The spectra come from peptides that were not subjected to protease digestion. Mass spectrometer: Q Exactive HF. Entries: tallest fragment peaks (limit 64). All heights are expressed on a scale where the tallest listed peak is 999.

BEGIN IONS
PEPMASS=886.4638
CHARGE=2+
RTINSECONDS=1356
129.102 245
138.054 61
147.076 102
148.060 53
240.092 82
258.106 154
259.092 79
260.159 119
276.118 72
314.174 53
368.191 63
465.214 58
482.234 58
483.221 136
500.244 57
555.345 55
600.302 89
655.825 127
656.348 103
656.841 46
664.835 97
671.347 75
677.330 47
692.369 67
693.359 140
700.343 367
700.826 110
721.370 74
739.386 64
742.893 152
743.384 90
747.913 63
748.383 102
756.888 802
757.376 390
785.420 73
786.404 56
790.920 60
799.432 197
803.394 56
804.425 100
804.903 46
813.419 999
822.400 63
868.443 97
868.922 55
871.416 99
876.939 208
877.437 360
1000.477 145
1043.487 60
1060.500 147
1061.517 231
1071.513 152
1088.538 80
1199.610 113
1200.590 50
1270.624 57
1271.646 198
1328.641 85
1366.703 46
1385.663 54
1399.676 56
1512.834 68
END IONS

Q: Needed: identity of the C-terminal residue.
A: Glutamine, symbol Q.

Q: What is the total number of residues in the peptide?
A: Length: 15 residues.

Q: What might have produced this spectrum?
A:
#1 KERQEAEEAKEALLQ [99%]

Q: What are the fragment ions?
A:
y1 147.076
internal QE 258.106
internal EE 259.092
y2 260.159
b10^2 600.302
b11-18^2 655.825
b11^2 664.835
b5 671.347
b12^2 700.343
b13-17^2 748.383
b13^2 756.888
b14-18^2 804.425
b14-17^2 804.903
b14^2 813.419
y14^2 822.400
b7 871.416
b8 1000.477
b9 1071.513
b10 1199.610
b11 1328.641
b12 1399.676

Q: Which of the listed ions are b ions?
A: b5, b7, b8, b9, b10, b11, b12, b13 and b14.

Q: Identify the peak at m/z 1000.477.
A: The annotation at m/z 1000.477 is b8, which stands for the first 8 residues (KERQEAEE), charge 1+.